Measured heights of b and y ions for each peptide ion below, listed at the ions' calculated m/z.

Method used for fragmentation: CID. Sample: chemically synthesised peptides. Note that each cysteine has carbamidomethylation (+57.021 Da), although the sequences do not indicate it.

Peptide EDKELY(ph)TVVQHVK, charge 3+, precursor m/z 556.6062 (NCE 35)
245.077	1	b2
246.181	9	y2
251.611	36	b4^2
305.687	26	y5^2
355.221	10	y6^2
383.240	12	y3
405.745	7	y7^2
429.668	2	b6^2
480.192	2	b7^2
511.299	64	y4
527.260	9	y8^2
529.726	12	b8^2
579.260	2	b9^2
583.802	6	y9^2
610.367	100	y5
615.298	2	b5
643.289	2	b10^2
648.323	7	y10^2
709.436	13	y6
711.819	5	b11^2
712.371	9	y11^2
761.353	8	b12^2
769.884	2	y12^2
810.483	5	y7
858.328	2	b6
959.376	3	b7
1058.444	3	b8

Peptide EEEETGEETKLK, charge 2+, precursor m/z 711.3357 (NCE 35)
259.092	17	b2
260.197	11	y2
388.292	11	y3
453.251	11	y8^2
489.340	33	y4
582.293	50	y10^2
618.225	39	b5
638.283	28	b11^2
646.814	83	y11^2
675.247	11	b6
747.425	17	y6
804.446	100	y7
905.494	94	y8
933.332	6	b8
1034.380	39	b9
1162.475	6	b10
1163.579	28	y10
1275.559	22	b11

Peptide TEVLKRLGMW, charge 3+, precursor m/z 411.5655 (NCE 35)
205.097	9	y1
231.098	16	b2
330.166	3	b3
393.159	2	y3
395.723	3	y6^2
452.265	7	y7^2
501.799	100	y8^2
506.243	6	y4
514.800	20	b9^2
566.321	11	y9^2

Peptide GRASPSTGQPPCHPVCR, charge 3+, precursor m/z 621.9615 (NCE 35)
335.150	2	y2
357.680	2	b8^2
372.199	3	b4
414.684	2	y6^2
421.709	2	b9^2
463.210	6	y7^2
470.236	2	b10^2
511.737	100	y8^2
531.271	18	y4
556.284	3	b6
598.777	2	b12^2
604.277	5	y10^2
657.331	5	b7
667.307	7	b13^2
668.330	7	y5
698.316	4	y12^2
714.353	5	b8
746.843	2	y13^2
765.368	2	b15^2
825.877	2	y15^2
828.360	3	y6
842.411	47	b9
845.383	3	b16^2
925.413	11	y7
1022.466	13	y8

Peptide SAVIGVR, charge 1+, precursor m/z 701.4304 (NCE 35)
258.145	100	b3
274.187	12	y2
331.209	21	y3
371.229	29	b4
428.250	93	b5
444.293	40	y4
527.319	60	b6
543.361	26	y5
614.398	12	y6

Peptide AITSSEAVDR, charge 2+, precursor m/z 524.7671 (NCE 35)
175.119	7	y1
185.128	21	b2
286.176	12	b3
290.146	12	y2
373.208	5	b4
382.183	1	y7^2
389.214	12	y3
432.707	39	y8^2
460.240	24	b5
489.249	9	y9^2
589.294	27	y5
660.320	6	b7
676.326	16	y6
759.388	11	b8
763.358	24	y7
864.406	100	y8
874.415	10	b9

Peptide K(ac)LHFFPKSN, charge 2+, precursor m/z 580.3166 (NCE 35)
220.093	17	y2
284.197	15	b2
284.666	8	b4^2
348.188	7	y3
358.200	3	b5^2
406.726	6	b6^2
421.256	29	b3
438.722	60	y7^2
445.241	59	y4
470.774	17	b7^2
495.264	5	y8^2
514.290	54	b8^2
568.324	30	b4
592.309	23	y5
715.393	100	b5
739.377	29	y6
812.445	14	b6
876.436	40	y7
940.540	52	b7
989.520	2	y8
1027.572	2	b8

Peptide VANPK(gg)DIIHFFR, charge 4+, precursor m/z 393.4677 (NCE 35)
171.113	10	b2
285.156	10	b3
303.661	5	y4^2
312.677	15	b5^2
322.187	1	y2
360.203	8	y5^2
368.205	1	b9^3
370.190	1	b6^2
382.208	4	b4
416.745	11	y6^2
429.572	100	y9^3
466.251	1	b11^3
467.586	89	y10^3
469.256	4	y3
474.259	65	y7^2
491.265	52	y11^3
595.327	2	y8^2
606.315	3	y4
643.854	12	y9^2

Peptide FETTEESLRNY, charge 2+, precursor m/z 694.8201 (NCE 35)
277.118	37	b2
296.124	36	y2
378.166	15	b3
452.225	71	y3
479.214	5	b4
556.765	18	y9^2
565.309	28	y4
604.283	67	b10^2
608.256	19	b5
621.286	5	y10^2
652.341	59	y5
737.299	16	b6
781.384	69	y6
824.331	8	b7
910.427	35	y7
937.415	14	b8
1011.474	30	y8
1093.516	100	b9
1112.522	70	y9
1207.559	7	b10
1241.564	2	y10

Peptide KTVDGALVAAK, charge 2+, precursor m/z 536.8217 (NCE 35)
218.150	5	y2
230.150	6	b2
289.187	9	y3
329.218	6	b3
388.255	5	y4
392.732	1	b8^2
422.250	2	y9^2
428.250	3	b9^2
444.245	53	b4
463.769	1	b10^2
472.774	2	y10^2
501.267	3	b5
572.377	4	y6
629.398	100	y7
685.388	4	b7
744.425	62	y8
784.456	8	b8
843.493	54	y9
855.493	9	b9
926.531	27	b10
944.541	73	y10

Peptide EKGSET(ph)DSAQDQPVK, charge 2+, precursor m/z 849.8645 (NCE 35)
246.181	1	y2
258.145	3	b2
315.166	3	b3
343.234	67	y3
402.198	1	b4
436.727	3	y8^2
471.293	100	y4
531.241	5	b5
586.320	31	y5
614.722	16	b11^2
678.751	6	b12^2
712.255	14	b6
714.378	23	y6
721.296	7	y13^2
727.278	3	b13^2
776.812	8	b14^2
785.343	1	y14^2
785.415	46	y7
827.282	20	b7
872.447	84	y8
914.314	3	b8
985.351	4	b9
987.474	45	y9
1113.410	17	b10
1168.488	13	y10
1228.437	34	b11
1297.531	2	y11
1356.495	14	b12
1384.563	5	y12
1441.584	25	y13
1552.616	6	b14